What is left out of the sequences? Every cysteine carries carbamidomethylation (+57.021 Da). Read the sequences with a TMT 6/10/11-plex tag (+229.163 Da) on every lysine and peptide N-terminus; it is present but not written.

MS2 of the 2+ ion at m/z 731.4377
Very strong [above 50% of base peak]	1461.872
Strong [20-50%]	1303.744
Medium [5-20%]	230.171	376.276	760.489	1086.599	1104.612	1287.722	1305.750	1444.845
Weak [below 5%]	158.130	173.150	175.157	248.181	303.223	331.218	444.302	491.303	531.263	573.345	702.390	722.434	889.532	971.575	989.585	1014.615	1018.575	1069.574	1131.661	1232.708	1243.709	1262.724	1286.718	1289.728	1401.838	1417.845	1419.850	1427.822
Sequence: TIEELRDK
Match confidence: 99%
Not ruled out: none
PTMs: only the fixed ones; Elemental formula: C58[13C]8H114N14[15N]2O20; Calculated monoisotopic mass: 1460.8604 Da; Share of listed intensity explained: 61%; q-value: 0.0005; Observed mass: 1460.861 Da; Order not shown by the fragments: L5-R6
Fragment ions: 1461.872 prec; 230.171 cleaved tag; 376.276 y(1); 1086.599 b(7); 760.489 y(4); 331.218 b(1); 702.390 b(4); 889.532 y(5); 722.434 prec-H2O(2+); 573.345 b(3); 1131.661 y(7); 491.303 y(2); 444.302 b(2); 303.223 a(1); 971.575 b(6); 1018.575 y(6); 1069.574 b(7)-NH3

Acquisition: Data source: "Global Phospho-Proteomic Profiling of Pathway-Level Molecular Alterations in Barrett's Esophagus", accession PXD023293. Taxon: Homo sapiens. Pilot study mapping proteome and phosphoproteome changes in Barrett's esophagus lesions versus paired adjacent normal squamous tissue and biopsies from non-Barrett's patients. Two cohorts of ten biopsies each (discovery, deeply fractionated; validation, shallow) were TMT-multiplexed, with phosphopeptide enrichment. The sample: material: esophageal biopsy; multiplexed: Barrett's esophagus, paired adjacent normal and non-Barrett's control biopsies. Proteolysis was carried out with trypsin. Instrument | Q Exactive HF-X. Fragments with a clear isotope pattern were recalculated as singly charged ions.